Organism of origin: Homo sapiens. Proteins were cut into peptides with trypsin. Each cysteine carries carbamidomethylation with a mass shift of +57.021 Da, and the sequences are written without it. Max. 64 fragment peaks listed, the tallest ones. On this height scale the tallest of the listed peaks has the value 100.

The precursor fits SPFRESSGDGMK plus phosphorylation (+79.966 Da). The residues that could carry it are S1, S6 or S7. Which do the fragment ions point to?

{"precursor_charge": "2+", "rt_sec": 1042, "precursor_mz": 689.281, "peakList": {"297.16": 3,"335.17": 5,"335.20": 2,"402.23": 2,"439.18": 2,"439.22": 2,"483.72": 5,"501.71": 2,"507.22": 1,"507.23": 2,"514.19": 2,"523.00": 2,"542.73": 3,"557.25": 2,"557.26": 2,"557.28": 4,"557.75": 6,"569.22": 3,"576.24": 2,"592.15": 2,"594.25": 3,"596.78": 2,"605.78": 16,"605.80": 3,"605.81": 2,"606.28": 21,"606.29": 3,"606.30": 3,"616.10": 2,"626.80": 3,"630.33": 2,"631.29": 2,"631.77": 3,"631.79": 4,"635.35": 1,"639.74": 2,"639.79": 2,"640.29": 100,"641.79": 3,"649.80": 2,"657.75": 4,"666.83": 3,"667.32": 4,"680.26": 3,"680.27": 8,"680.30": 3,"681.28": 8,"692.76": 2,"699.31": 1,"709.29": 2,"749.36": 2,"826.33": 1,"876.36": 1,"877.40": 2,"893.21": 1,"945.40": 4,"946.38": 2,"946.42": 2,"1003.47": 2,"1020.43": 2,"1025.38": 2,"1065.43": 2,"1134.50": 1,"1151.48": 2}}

Fits S1, not S6: y9 2+ at 483.72, y11 2+ at 605.78 and y7 at 681.28. On the basis of y9 2+ at 483.72, y11 2+ at 605.78 and y7 at 681.28, the site that fits is S1, not S7. Site: S1. Peptide: S(ph)PFRESSGDGMK.

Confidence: near certain
Peak identities: y3 at 335.17 | y9 2+ at 483.72 | b10-H3PO4 2+ at 501.71 | y5 at 507.22 | y10 2+ at 557.26 | y6-H2O at 576.24 | y6 at 594.25 | y11-H2O 2+ at 596.78 | y11 2+ at 605.78 | y11 2+ isotope at 606.28 | parent-H3PO4 2+ at 640.29 | parent-H2O 2+ at 680.27 | y7 at 681.28 | b9-H3PO4 at 945.40 | b9-H2O at 1025.38